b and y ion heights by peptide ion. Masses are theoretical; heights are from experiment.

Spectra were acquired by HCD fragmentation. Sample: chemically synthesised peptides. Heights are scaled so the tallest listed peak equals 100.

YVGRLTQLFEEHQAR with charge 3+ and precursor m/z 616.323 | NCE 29
175.119 (22) (y1), 256.140 (22) (y4^2), 263.139 (11) (b2), 320.662 (11) (y5^2), 374.215 (33) (y3)
409.730 (22) (b7^2), 458.717 (33) (y7^2), 466.272 (11) (b8^2), 511.274 (67) (y4), 515.259 (11) (y8^2)
640.316 (56) (y5), 690.393 (22) (b6), 769.359 (100) (y6), 792.916 (89) (y13^2), 818.452 (67) (b7)
842.450 (22) (y14^2), 916.427 (78) (y7), 931.536 (56) (b8), 1029.511 (22) (y8), 1078.604 (22) (b9)

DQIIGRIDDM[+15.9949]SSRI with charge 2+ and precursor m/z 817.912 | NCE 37
244.093 (100) (b2), 288.203 (5) (y2), 357.177 (33) (b3), 375.235 (13) (y3), 462.267 (9) (y4)
609.302 (11) (y5), 683.383 (7) (b6), 724.329 (5) (y6), 752.365 (7) (b13^2), 760.398 (9) (y13^2)
796.468 (9) (b7), 839.356 (2) (y7), 911.495 (36) (b8), 952.440 (2) (y8), 1026.521 (45) (b9)

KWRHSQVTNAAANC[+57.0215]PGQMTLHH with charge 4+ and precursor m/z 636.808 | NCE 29
136.078 (2) (y3^3), 156.077 (34) (y1), 293.136 (7) (y2), 319.658 (1) (y5^2), 383.687 (2) (y6^2)
403.548 (3) (b10^3), 406.220 (4) (y3), 412.220 (2) (b6^2), 427.227 (5) (b11^3), 450.906 (4) (b12^3)
460.724 (37) (y8^2), 488.920 (5) (b13^3), 507.267 (13) (y4), 512.278 (5) (b8^2), 540.739 (10) (y9^2)
542.264 (18) (b14^3), 569.299 (9) (b9^2), 593.622 (2) (b16^3), 604.818 (33) (b10^2), 636.308 (100) (b17^3)
638.308 (18) (y5), 640.336 (58) (b11^2), 675.855 (54) (b12^2), 732.876 (56) (b13^2), 761.338 (2) (y14^2)
766.366 (10) (y6), 812.892 (38) (b14^2), 823.388 (15) (y7), 889.929 (8) (b16^2), 920.441 (47) (y8)
953.958 (3) (b17^2)

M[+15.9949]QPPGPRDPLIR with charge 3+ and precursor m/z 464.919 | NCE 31
175.119 (10) (y1), 276.101 (9) (b2), 433.764 (1) (y7^2), 462.275 (5) (y8^2), 498.340 (36) (y4)
510.801 (27) (y9^2), 559.327 (100) (y10^2), 623.357 (4) (y11^2)

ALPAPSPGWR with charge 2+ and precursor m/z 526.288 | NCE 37
175.119 (11) (y1), 185.128 (6) (b2), 282.181 (4) (b3), 301.656 (1) (y5^2), 350.182 (33) (y6^2)
385.701 (3) (y7^2), 418.220 (2) (y3), 434.227 (3) (y8^2), 515.273 (36) (y4), 602.305 (14) (y5)
699.357 (100) (y6), 770.394 (17) (y7), 867.447 (33) (y8)

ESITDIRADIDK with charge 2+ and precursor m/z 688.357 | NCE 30
147.113 (100) (y1), 217.082 (40) (b2), 262.140 (73) (y2), 330.166 (13) (b3), 375.224 (47) (y3)
415.740 (28) (y7^2), 431.214 (6) (b4), 523.777 (30) (y9^2), 546.241 (7) (b5), 561.288 (13) (y5)
580.320 (51) (y10^2), 615.304 (9) (b11^2), 623.836 (64) (y11^2), 717.389 (20) (y6), 815.426 (9) (b7)
830.473 (58) (y7), 886.463 (6) (b8), 945.500 (41) (y8), 1001.490 (56) (b9), 1046.548 (76) (y9)
1114.574 (20) (b10), 1159.632 (18) (y10), 1229.601 (44) (b11), 1246.664 (7) (y11)

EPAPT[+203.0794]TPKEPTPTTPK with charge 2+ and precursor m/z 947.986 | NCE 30
147.113 (4) (y1), 227.103 (4) (b2), 244.166 (100) (y2), 298.140 (4) (b3), 345.213 (14) (y3)
395.193 (3) (b4), 543.314 (28) (y5), 598.830 (6) (y11^2), 741.414 (33) (y7), 799.420 (5) (y13^2)
870.457 (16) (y8), 1095.604 (84) (y10), 1196.652 (16) (y11)

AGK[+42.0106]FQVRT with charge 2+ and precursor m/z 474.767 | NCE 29
120.066 (1) (y1), 129.066 (6) (b2), 276.167 (22) (y2), 299.171 (56) (b3), 375.235 (16) (y3)
410.737 (18) (y6^2), 415.238 (4) (b7^2), 439.248 (4) (y7^2), 446.240 (5) (b4), 503.294 (40) (y4)
574.298 (2) (b5), 650.362 (100) (y5), 673.367 (1) (b6), 820.468 (8) (y6), 877.489 (7) (y7)

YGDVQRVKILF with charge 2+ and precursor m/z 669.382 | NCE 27
166.086 (12) (y1), 221.092 (6) (b2), 279.170 (26) (y2), 336.119 (15) (b3), 392.254 (3) (y3)
435.187 (4) (b4), 473.759 (25) (b8^2), 501.827 (13) (y8^2), 520.349 (4) (y4), 530.301 (90) (b9^2)
559.340 (4) (y9^2), 563.246 (1) (b5), 586.843 (100) (b10^2), 587.851 (6) (y10^2), 719.347 (6) (b6)
775.519 (4) (y6), 818.416 (18) (b7), 903.577 (7) (y7), 946.510 (38) (b8), 1002.646 (4) (y8)
1059.595 (29) (b9), 1117.673 (2) (y9), 1174.694 (3) (y10)

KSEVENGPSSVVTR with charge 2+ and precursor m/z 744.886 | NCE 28
175.119 (18) (y1), 216.134 (10) (b2), 276.167 (10) (y2), 345.177 (20) (b3), 375.235 (14) (y3)
444.245 (24) (b4), 573.288 (39) (b5), 687.331 (20) (b6), 802.442 (98) (y8), 916.485 (98) (y9)
1045.527 (100) (y10), 1144.596 (51) (y11), 1213.606 (12) (b12), 1273.638 (31) (y12), 1360.670 (61) (y13)